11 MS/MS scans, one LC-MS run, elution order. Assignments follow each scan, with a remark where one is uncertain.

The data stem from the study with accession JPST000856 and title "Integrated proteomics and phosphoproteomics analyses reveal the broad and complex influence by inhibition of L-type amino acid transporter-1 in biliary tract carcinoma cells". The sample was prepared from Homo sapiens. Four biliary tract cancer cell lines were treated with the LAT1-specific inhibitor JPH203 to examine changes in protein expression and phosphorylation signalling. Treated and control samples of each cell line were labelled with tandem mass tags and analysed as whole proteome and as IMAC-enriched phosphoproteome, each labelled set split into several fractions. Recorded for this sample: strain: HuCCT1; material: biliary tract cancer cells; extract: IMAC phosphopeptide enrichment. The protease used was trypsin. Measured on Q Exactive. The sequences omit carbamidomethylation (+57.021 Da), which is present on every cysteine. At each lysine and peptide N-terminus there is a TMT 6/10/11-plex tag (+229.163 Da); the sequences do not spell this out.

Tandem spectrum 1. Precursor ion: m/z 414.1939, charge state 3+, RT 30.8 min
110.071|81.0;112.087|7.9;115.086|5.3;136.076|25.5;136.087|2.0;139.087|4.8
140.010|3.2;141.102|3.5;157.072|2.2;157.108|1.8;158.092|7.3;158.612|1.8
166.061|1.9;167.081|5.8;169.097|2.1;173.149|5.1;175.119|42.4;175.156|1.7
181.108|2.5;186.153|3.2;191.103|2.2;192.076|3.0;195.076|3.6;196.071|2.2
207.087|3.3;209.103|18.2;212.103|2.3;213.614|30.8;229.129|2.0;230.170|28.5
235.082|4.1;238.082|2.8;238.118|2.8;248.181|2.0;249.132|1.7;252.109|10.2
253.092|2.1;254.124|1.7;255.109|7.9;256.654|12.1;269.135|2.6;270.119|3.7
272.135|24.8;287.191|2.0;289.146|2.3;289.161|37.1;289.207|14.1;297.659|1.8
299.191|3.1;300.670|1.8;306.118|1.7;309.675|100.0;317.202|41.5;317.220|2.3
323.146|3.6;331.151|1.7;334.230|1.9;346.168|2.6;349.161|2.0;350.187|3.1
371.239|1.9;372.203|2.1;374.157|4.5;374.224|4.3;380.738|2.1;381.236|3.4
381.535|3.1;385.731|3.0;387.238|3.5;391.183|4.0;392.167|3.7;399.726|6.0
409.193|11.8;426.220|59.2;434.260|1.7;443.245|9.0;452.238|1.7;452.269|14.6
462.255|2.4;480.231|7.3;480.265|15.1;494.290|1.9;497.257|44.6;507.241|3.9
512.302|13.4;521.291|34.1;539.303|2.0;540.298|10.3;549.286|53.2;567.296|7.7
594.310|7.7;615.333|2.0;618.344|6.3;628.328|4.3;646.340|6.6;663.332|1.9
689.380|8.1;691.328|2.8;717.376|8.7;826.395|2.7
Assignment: SYS[Phospho]PAHNR
Certainty: very strong
Error: -0.1 ppm | Share of listed intensity explained: 63% | Order not fixed by the main ion series: none
Ions assigned: 110.071 (imm. H); 112.087 (imm. R-NH3); 136.076 (imm. Y); 141.102 (PA-CO internal); 157.108 (y1-H2O); 158.092 (y1-NH3); 169.097 (PA internal); 175.119 (y1); 181.108 (AH-CO internal); 209.103 (AH internal); 213.614 (y3^2); 230.170 (cleaved tag); 249.132 (y4^2); 252.109 (HN internal); 272.135 (y2-NH3); 289.146 (y5-NH3^2); 289.161 (y2); 289.207 (a1); 297.659 (y5^2); 317.202 (b1); 323.146 (AHN internal); 381.535 (precursor-H3PO4^3); 409.193 (y3-NH3); 426.220 (y3); 452.269 (a2); 462.255 (b2-H2O); 480.231 (y4-NH3); 480.265 (b2); 497.257 (y4); 549.286 (b3-H3PO4); 594.310 (y5); 646.340 (b4-H3PO4); 663.332 (y6-H3PO4); 717.376 (b5-H3PO4); 826.395 (y7-H3PO4)

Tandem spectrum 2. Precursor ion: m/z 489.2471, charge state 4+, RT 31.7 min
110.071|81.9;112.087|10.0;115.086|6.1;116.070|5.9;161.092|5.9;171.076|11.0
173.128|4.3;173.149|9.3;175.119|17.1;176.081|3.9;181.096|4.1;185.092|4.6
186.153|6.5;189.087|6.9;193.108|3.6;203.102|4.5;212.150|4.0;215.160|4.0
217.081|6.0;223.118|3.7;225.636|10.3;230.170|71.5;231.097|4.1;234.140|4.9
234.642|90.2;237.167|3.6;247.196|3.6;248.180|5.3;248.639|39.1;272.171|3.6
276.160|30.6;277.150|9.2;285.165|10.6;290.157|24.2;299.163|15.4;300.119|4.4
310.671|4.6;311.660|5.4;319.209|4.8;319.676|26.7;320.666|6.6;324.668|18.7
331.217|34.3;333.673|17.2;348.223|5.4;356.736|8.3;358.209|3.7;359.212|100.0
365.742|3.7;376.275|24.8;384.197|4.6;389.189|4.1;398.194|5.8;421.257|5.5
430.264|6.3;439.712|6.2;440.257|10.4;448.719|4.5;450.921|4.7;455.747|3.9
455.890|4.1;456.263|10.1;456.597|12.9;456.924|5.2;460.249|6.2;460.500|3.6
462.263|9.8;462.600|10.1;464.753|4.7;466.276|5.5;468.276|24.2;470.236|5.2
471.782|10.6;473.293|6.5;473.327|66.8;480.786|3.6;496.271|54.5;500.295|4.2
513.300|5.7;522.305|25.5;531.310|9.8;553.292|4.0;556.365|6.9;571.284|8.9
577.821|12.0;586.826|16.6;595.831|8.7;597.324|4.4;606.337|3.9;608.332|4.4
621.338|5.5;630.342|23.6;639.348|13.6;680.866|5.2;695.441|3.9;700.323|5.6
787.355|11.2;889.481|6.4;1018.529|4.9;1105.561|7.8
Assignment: EHTS[Phospho]ETTERTPK
Certainty: strong
Error: -0.9 ppm | Share of listed intensity explained: 56% | Order not fixed by the main ion series: R9-T10
Ions assigned: 110.071 (imm. H); 112.087 (imm. R-NH3); 185.092 (TT-H2O internal); 203.102 (TT internal); 230.170 (cleaved tag); 231.097 (ET internal); 237.167 (y2^2); 248.639 (b2^2); 290.157 (b3-H2O^2); 299.163 (b3^2); 331.217 (a1); 333.673 (b4-H3PO4^2); 356.736 (y4-H2O^2); 359.212 (b1); 365.742 (y4^2); 376.275 (y1); 398.194 (b5-H3PO4^2); 421.257 (y5-H2O^2); 430.264 (y5^2); 448.719 (b6-H3PO4^2); 464.753 (precursor-H3PO4^4); 468.276 (a2); 471.782 (y6-H2O^2); 473.327 (y2); 480.786 (y6^2); 496.271 (b2); 522.305 (y7-H2O^2); 531.310 (y7^2); 556.365 (y3-H2O); 586.826 (y8-H2O^2); 595.831 (y8^2); 597.324 (b3); 630.342 (y9-H3PO4^2); 680.866 (y10-H3PO4^2)

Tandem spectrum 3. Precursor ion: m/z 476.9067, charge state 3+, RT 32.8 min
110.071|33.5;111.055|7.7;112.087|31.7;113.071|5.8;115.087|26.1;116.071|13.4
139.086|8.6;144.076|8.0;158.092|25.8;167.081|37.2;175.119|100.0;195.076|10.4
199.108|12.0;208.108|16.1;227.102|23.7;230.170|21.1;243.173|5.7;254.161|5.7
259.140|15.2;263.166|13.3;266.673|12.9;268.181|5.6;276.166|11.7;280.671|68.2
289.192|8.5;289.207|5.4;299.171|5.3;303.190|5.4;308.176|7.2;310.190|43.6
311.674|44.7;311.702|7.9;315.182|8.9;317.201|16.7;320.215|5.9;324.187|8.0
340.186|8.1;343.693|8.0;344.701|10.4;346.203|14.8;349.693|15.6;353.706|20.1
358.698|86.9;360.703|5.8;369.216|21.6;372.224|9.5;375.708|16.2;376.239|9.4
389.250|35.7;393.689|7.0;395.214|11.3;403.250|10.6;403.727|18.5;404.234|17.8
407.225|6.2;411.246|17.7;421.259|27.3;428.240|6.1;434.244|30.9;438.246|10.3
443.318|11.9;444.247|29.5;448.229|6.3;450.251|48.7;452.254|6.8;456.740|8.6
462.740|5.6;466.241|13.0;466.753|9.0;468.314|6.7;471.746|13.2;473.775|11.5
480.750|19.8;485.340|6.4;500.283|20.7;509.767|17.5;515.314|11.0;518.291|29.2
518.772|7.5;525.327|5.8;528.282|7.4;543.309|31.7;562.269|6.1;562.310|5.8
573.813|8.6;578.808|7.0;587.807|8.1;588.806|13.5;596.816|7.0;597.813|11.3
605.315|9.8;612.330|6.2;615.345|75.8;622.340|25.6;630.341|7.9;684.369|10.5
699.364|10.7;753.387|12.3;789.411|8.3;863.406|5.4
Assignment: SSRSS[Phospho]PELTR
Certainty: strong
Error: +0.7 ppm | Share of listed intensity explained: 44% | Order not fixed by the main ion series: none
Ions assigned: 112.087 (imm. R-NH3); 158.092 (y1-NH3); 175.119 (y1); 230.170 (cleaved tag); 259.140 (y2-NH3); 276.166 (y2); 280.671 (b3^2); 289.207 (a1); 299.171 (y5-H2O^2); 308.176 (y5^2); 315.182 (b4-H2O^2); 317.201 (b1); 324.187 (b4^2); 340.186 (PEL internal); 358.698 (b5-H3PO4^2); 372.224 (y3-NH3); 376.239 (a2); 389.250 (y3); 404.234 (b2); 407.225 (b6-H3PO4^2); 444.247 (precursor-H3PO4^3); 471.746 (b7-H3PO4^2); 500.283 (y4-H2O); 518.291 (y4); 528.282 (b8-H3PO4^2); 543.309 (b3-NH3); 578.808 (b9-H3PO4^2); 615.345 (y5); 630.341 (b4-NH3); 684.369 (y6-H3PO4)

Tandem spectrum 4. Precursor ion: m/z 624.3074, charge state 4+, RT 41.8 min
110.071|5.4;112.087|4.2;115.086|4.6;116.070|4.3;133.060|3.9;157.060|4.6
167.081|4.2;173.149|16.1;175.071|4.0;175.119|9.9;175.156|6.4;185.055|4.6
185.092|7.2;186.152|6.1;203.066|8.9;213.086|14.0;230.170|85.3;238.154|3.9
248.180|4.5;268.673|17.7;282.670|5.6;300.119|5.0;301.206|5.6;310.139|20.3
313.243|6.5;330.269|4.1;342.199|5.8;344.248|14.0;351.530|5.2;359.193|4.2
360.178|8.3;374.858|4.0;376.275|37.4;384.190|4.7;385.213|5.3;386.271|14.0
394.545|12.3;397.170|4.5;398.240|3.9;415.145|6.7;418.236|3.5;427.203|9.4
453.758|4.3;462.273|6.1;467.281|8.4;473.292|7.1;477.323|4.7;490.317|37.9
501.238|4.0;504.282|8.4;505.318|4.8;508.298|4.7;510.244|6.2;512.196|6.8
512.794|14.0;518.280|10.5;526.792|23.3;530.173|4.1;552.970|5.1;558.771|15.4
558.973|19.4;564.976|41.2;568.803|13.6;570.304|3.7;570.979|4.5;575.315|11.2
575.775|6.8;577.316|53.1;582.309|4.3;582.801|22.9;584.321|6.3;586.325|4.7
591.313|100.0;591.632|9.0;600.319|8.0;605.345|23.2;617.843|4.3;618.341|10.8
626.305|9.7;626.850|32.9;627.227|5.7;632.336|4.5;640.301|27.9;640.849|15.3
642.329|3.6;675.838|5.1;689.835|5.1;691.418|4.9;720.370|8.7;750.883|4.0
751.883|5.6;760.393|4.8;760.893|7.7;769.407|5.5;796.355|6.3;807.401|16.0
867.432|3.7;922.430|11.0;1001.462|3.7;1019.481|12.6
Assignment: RPSRS[Phospho]QEEVPPDSDDNK
Certainty: weak
Other candidates: RPS[Phospho]RSQEEVPPDSDDNK (weak)
Too few site-determining ions to place the modification firmly.
Ions assigned under the best match: 112.087 (imm. R-NH3); 230.170 (cleaved tag); 300.119 (PDS internal); 310.139 (PPD internal); 376.275 (y1); 384.190 (b7^3); 386.271 (b1); 397.170 (PPDS internal); 398.240 (b5-H3PO4^2); 415.145 (PDSD internal); 427.203 (b8^3); 462.273 (b6-H3PO4^2); 473.292 (y2-NH3); 490.317 (y2); 501.238 (y7-H2O^2); 510.244 (y7^2); 512.196 (PPDSD internal); 526.792 (b7-H3PO4^2); 530.173 (PDSDD internal); 558.771 (y8^2); 575.775 (b7^2); 591.313 (b8-H3PO4^2); 605.345 (y3); 627.227 (PPDSDD internal); 640.301 (b8^2); 640.849 (b9-H3PO4^2); 689.835 (b9^2); 720.370 (y4); 807.401 (y5); 922.430 (y6); 1001.462 (y7-H2O); 1019.481 (y7)

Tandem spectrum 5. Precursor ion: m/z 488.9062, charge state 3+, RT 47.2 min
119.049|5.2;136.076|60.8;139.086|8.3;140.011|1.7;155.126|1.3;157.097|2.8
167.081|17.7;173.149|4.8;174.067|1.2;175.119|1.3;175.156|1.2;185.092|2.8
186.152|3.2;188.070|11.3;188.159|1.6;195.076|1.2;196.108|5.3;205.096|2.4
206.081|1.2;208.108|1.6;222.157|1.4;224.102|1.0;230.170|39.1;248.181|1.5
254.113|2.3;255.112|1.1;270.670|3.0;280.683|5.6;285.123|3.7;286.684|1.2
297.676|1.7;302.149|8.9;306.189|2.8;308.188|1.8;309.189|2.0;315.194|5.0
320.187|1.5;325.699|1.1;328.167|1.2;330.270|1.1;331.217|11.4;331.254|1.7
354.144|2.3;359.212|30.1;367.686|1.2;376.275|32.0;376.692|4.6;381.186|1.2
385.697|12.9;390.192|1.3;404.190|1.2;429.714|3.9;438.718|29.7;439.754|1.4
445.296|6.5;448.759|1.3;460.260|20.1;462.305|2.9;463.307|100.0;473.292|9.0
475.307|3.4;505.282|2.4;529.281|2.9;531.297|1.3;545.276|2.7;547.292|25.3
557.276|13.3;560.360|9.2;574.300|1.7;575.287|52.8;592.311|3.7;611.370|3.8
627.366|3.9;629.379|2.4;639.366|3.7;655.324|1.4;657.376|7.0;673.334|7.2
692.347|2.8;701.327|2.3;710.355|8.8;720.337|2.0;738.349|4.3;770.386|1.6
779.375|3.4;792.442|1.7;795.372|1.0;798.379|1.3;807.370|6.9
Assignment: EESYS[Phospho]PSK
Certainty: very strong
Error: +1.1 ppm | Share of listed intensity explained: 67% | Order not fixed by the main ion series: E2-S3
Ions assigned: 136.076 (imm. Y); 157.097 (PS-CO internal); 167.081 (PS-H2O internal); 185.092 (PS internal); 230.170 (cleaved tag); 280.683 (y3^2); 315.194 (y4-H3PO4^2); 331.217 (a1); 359.212 (b1); 376.275 (y1); 445.296 (y2-H2O); 460.260 (a2); 463.307 (y2); 547.292 (a3); 557.276 (b3-H2O); 560.360 (y3); 575.287 (b3); 629.379 (y4-H3PO4); 710.355 (a4); 720.337 (b4-H2O); 738.349 (b4); 792.442 (y5-H3PO4); 807.370 (b5-H3PO4)

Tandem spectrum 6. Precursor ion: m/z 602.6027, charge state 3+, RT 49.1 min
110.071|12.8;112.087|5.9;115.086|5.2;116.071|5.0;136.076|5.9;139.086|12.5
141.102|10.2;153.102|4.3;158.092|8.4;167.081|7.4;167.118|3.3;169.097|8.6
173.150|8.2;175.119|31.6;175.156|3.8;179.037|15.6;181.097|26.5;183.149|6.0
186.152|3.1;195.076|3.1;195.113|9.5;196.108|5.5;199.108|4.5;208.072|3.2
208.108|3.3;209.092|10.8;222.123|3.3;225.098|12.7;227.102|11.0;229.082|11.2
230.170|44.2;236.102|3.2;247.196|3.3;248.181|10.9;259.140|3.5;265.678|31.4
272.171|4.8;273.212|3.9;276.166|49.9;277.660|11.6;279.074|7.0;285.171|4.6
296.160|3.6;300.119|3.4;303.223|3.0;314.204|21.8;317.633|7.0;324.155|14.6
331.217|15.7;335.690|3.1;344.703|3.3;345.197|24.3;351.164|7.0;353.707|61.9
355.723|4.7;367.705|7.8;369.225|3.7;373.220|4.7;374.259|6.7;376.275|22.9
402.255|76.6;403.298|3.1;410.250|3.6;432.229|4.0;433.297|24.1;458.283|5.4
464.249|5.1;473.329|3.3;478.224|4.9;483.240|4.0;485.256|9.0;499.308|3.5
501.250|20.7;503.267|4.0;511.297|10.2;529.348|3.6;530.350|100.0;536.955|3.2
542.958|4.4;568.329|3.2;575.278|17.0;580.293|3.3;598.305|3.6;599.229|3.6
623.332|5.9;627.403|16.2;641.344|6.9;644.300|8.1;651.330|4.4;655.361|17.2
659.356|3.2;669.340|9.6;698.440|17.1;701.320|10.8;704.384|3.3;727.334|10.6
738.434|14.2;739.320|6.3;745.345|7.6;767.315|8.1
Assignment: TAPSS[Phospho]PLTS[Phospho]PSDTR
Certainty: moderate
Other candidates: TAPS[Phospho]SPLTS[Phospho]PSDTR (very weak)
Too few site-determining ions to place the modification firmly.
Ions assigned under the best match: 112.087 (imm. R-NH3); 158.092 (y1-NH3); 175.119 (y1); 230.170 (cleaved tag); 259.140 (y2-NH3); 276.166 (y2); 300.119 (PSD internal); 303.223 (a1); 331.217 (b1); 374.259 (a2); 402.255 (b2); 478.224 (y4); 499.308 (b3); 568.329 (b4-H2O); 575.278 (y5); 644.300 (y6-H3PO4); 655.361 (b5-H3PO4); 745.345 (y7-H3PO4)

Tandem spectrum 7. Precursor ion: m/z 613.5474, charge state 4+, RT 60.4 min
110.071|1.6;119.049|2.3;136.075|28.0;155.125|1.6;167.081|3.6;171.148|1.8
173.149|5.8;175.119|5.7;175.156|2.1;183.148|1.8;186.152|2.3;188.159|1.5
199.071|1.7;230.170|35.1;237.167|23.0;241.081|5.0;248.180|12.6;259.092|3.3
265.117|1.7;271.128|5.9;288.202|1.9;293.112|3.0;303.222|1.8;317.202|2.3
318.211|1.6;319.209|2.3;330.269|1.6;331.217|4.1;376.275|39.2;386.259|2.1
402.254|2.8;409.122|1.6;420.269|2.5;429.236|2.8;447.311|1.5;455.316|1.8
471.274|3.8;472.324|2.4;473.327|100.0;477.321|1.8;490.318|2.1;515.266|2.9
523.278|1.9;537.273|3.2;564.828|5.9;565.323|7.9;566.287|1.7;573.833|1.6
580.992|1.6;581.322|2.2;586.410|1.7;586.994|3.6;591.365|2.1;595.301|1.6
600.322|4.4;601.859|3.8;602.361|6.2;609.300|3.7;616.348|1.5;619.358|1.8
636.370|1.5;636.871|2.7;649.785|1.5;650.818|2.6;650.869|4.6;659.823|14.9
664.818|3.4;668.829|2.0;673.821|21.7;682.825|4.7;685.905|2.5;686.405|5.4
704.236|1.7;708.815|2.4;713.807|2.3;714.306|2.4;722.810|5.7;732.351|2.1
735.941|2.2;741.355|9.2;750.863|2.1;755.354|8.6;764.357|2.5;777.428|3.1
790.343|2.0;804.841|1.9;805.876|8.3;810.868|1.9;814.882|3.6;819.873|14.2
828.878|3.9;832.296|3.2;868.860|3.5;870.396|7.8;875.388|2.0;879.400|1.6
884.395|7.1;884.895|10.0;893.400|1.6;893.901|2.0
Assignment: TAS[Phospho]ETRSEGSEYEEIPK
Certainty: strong
Other candidates: TASET[Phospho]RSEGSEYEEIPK (very weak)
Too few site-determining ions to place the modification firmly.
Error: -0.6 ppm | Share of listed intensity explained: 59% | Order not fixed by the main ion series: S3-E11, Y12-E13
Ions assigned under the best match: 136.075 (imm. Y); 230.170 (cleaved tag); 237.167 (y2^2); 241.081 (EE-H2O internal); 259.092 (EE internal); 265.117 (EY-CO internal); 293.112 (EY internal); 303.222 (a1); 331.217 (b1); 376.275 (y1); 402.254 (b2); 429.236 (b6-H3PO4^2); 455.316 (y2-H2O); 471.274 (b3-H3PO4); 473.327 (y2); 537.273 (b8-H3PO4^2); 586.410 (y3); 600.322 (b4-H3PO4); 673.821 (b11-H3PO4^2); 713.807 (b11-H2O^2); 714.306 (b11-H2O^2 iso1); 722.810 (b11^2); 755.354 (b12-H3PO4^2); 819.873 (b13-H3PO4^2); 868.860 (b13^2); 884.395 (b14-H3PO4^2); 884.895 (b14-H3PO4^2 iso1)

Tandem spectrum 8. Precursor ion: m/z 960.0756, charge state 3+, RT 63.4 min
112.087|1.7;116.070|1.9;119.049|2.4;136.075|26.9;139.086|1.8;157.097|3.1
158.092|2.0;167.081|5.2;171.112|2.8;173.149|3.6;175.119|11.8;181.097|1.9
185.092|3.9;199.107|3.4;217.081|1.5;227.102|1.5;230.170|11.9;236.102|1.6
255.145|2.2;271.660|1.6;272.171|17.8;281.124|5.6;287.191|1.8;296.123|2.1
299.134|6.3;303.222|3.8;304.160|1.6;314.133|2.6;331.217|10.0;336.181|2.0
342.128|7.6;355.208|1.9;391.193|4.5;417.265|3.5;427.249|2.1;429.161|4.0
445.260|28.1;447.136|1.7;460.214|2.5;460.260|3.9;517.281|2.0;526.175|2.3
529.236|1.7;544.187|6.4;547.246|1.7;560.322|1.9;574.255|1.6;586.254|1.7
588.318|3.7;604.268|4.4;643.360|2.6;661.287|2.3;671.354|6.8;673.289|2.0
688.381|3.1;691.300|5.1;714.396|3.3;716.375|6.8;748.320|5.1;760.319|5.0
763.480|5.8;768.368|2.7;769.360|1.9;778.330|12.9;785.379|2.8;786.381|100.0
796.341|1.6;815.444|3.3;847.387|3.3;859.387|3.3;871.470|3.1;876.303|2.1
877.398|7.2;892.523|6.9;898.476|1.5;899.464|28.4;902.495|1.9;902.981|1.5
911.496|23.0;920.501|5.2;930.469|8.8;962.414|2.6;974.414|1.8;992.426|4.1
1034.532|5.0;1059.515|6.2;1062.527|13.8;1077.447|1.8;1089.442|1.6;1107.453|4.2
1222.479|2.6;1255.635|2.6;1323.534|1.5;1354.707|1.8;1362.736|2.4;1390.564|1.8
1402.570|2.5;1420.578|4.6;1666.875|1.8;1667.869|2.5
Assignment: TNPEDIYPSNPTDDDVSSGSS[Phospho]SER
Certainty: moderate
Other candidates: TNPEDIYPSNPTDDDVSSGS[Phospho]SSER (very weak)
Too few site-determining ions to place the modification firmly.
Ions assigned under the best match: 112.087 (imm. R-NH3); 136.075 (imm. Y); 157.097 (PS-CO internal); 158.092 (y1-NH3); 167.081 (PS-H2O internal); 171.112 (PT-CO internal); 175.119 (y1); 181.097 (PT-H2O internal); 185.092 (PS internal); 199.107 (PT internal); 217.081 (TD internal); 227.102 (PE internal); 230.170 (cleaved tag); 281.124 (PSN-H2O internal); 296.123 (PTD-H2O internal); 299.134 (PSN internal); 303.222 (a1); 304.160 (y2); 314.133 (PTD internal); 331.217 (b1); 342.128 (PED internal); 391.193 (y3); 417.265 (a2); 427.249 (b2-H2O); 429.161 (PTDD internal); 445.260 (b2); 447.136 (TDDD internal); 460.214 (y4-H3PO4); 544.187 (PTDDD internal); 547.246 (y5-H3PO4); 604.268 (y6-H3PO4); 643.360 (a4); 671.354 (b4); 691.300 (y7-H3PO4); 768.368 (b5-H2O); 769.360 (b5-NH3); 778.330 (y8-H3PO4); 786.381 (b5); 871.470 (a6); 876.303 (y8); 877.398 (y9-H3PO4); 899.464 (b6); 992.426 (y10-H3PO4); 1034.532 (a7); 1062.527 (b7); 1107.453 (y11-H3PO4); 1222.479 (y12-H3PO4); 1323.534 (y13-H3PO4); 1420.578 (y14-H3PO4)

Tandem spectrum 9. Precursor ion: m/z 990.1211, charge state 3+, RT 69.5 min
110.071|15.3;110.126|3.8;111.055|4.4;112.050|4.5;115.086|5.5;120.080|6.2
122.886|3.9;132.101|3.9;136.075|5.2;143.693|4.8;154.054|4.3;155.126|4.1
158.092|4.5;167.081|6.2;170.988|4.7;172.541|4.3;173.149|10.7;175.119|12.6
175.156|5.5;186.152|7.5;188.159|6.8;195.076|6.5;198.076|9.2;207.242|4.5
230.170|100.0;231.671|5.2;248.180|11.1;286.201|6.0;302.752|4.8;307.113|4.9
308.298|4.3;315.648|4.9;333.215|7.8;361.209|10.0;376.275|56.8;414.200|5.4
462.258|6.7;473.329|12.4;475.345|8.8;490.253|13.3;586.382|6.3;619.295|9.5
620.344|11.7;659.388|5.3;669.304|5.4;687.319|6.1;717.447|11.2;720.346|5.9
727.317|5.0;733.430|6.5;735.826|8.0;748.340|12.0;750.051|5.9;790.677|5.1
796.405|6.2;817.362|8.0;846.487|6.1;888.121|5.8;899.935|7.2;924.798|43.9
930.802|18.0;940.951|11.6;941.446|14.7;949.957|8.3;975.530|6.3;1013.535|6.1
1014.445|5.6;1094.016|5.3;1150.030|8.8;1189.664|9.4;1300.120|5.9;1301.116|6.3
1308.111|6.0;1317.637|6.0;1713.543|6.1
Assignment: MEEES[Phospho]QS[Phospho]QGRDLTLEENQVK
Certainty: moderate
Other candidates: MEEES[Phospho]QSQGRDLT[Phospho]LEENQVK (very weak); MEEESQS[Phospho]QGRDLT[Phospho]LEENQVK (very weak)
Too few site-determining ions to place the modification firmly.
Ions assigned under the best match: 230.170 (cleaved tag); 333.215 (a1); 361.209 (b1); 376.275 (y1); 462.258 (a2); 475.345 (y2); 490.253 (b2); 586.382 (y3-NH3); 619.295 (b3); 717.447 (y4); 720.346 (a4); 748.340 (b4); 817.362 (b5-H3PO4); 846.487 (y5); 975.530 (y6); 1189.664 (y8)

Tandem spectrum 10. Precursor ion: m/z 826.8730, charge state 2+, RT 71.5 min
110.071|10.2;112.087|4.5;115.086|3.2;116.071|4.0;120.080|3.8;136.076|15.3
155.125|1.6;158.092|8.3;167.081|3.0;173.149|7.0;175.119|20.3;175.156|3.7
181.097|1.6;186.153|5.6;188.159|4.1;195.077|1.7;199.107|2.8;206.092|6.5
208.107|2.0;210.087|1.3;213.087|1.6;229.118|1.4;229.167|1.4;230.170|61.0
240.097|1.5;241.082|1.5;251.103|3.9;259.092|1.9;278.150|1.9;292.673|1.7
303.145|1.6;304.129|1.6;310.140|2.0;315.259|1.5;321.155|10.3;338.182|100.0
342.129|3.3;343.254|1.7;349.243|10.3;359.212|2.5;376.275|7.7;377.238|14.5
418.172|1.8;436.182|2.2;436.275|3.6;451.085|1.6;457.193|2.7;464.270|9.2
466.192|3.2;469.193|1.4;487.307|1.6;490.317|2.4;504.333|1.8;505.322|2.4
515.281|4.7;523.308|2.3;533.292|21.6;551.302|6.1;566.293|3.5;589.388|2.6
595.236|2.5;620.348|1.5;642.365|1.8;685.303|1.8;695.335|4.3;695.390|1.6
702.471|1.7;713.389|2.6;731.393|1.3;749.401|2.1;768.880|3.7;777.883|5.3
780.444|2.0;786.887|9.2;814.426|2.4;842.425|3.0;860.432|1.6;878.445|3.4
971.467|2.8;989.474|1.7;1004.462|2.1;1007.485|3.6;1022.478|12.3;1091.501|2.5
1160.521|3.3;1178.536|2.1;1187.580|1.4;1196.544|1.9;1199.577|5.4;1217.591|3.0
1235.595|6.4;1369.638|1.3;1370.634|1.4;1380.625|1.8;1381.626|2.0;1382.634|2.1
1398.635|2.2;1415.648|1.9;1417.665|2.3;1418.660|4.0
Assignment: FSS[Phospho]PTEELDYR
Certainty: strong
Error: -1.2 ppm | Share of listed intensity explained: 63% | Order not fixed by the main ion series: P4-E6, L8-D9
Ions assigned: 112.087 (imm. R-NH3); 120.080 (imm. F); 136.076 (imm. Y); 158.092 (y1-NH3); 175.119 (y1); 181.097 (PT-H2O internal); 199.107 (PT internal); 229.118 (LD internal); 230.170 (cleaved tag); 241.082 (EE-H2O internal); 259.092 (EE internal); 321.155 (y2-NH3); 338.182 (y2); 349.243 (a1); 377.238 (b1); 436.182 (y3-NH3); 436.275 (a2); 457.193 (PTEE internal); 464.270 (b2); 533.292 (b3-H3PO4); 566.293 (y4); 595.236 (y9^2); 685.303 (PTEELD internal); 695.335 (y5); 731.393 (b5-H3PO4); 777.883 (precursor-H3PO4^2); 860.432 (b6-H3PO4); 989.474 (b7-H3PO4); 1004.462 (y8-H2O); 1022.478 (y8); 1091.501 (y9-H3PO4); 1178.536 (y10-H3PO4); 1217.591 (b9-H3PO4)

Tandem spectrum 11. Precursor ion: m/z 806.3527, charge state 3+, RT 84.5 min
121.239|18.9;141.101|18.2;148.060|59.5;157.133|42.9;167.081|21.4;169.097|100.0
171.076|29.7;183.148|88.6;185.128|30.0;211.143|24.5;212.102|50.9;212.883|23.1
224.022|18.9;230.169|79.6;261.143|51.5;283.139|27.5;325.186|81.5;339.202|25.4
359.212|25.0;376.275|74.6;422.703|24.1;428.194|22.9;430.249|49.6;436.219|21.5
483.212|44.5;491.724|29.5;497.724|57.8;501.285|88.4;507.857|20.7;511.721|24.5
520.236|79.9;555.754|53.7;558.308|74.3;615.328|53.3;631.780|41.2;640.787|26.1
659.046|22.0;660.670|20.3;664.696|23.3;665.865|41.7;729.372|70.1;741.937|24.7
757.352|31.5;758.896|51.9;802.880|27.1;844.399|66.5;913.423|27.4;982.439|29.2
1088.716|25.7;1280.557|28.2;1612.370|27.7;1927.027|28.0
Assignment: EAAGGNDSS[Phospho]GATS[Phospho]PINPAVALE
Certainty: very weak
Other candidates: EAAGGNDS[Phospho]SGATS[Phospho]PINPAVALE (very weak); EAAGGNDS[Phospho]S[Phospho]GATSPINPAVALE (very weak); EAAGGNDSSGAT[Phospho]S[Phospho]PINPAVALE (very weak)
Too few site-determining ions to place the modification firmly.
Ions assigned under the best match: 148.060 (y1); 230.169 (cleaved tag); 261.143 (y2); 283.139 (NPA internal); 325.186 (PIN internal); 339.202 (PAVA internal); 359.212 (b1); 430.249 (b2); 501.285 (b3); 558.308 (b4); 615.328 (b5); 729.372 (b6); 844.399 (b7); 913.423 (b8-H2O)